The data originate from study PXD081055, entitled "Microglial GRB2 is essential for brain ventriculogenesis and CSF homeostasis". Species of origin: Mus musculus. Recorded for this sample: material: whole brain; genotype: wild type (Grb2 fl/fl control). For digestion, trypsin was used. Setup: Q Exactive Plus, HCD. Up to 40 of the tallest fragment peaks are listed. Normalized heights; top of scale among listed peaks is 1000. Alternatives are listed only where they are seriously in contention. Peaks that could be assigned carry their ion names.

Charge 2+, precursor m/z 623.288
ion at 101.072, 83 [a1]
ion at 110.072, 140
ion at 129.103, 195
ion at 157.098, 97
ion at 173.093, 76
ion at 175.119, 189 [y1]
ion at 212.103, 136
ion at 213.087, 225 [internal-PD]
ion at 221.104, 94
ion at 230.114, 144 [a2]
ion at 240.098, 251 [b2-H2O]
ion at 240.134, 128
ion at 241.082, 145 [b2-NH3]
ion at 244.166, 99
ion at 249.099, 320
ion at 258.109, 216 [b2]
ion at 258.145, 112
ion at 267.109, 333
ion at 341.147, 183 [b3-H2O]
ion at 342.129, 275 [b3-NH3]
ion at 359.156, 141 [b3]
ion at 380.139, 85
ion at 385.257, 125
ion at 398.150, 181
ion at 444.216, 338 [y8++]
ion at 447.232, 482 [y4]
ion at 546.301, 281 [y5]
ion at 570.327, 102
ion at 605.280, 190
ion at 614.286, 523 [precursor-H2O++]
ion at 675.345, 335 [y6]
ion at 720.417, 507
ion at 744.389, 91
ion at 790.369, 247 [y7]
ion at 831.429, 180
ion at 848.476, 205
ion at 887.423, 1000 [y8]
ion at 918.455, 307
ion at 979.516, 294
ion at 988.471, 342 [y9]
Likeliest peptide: QETPDEVGSQR
Confidence: 99%
Modified residues: none
Chemical formula: C49H80N16O22
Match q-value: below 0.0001
Organism: Mus musculus
Precursor neutral mass: 1244.561 Da
Stretches of unproven order: Q1-E2, G8-Q10
Probably co-isolated: GVTASSSSPASAPK [z=2] - 157.098 [b2]; 244.166 [y2]; 258.145 [b3]; 570.327 [y6]; 744.389 [y8]; 918.455 [y10]